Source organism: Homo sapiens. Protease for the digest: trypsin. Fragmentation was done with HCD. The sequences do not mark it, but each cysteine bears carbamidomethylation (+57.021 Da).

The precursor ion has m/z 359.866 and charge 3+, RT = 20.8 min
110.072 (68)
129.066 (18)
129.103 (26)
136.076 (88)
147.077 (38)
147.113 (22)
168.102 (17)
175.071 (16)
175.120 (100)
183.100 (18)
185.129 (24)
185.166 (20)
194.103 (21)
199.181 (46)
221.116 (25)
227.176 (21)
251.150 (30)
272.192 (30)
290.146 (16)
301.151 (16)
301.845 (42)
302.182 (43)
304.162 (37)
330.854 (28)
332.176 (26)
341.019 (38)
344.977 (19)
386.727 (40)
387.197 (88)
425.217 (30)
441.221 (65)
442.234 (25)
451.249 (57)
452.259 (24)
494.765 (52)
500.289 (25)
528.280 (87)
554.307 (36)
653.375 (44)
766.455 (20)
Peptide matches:
#1 SSHLVIHER, 99%
Formula: C46H76N16O14 | Bond coverage: 8 of 8 | Protein: Zinc finger protein 263 (ZNF263, O14978) | Location: 530-538 | Order not shown by the fragments: none
Ions assigned:
ion	m/z
y1+	175.120
y2+	304.162
y3+	441.221
y3++	221.116
y4+	554.307
y5+	653.375
y6+	766.455
y7++	452.259
y7+++	301.845
y8+++	330.854
b2+	175.071
b4+	425.217
a2+	147.077
Imm-H	110.072
y7+++ isotope	302.182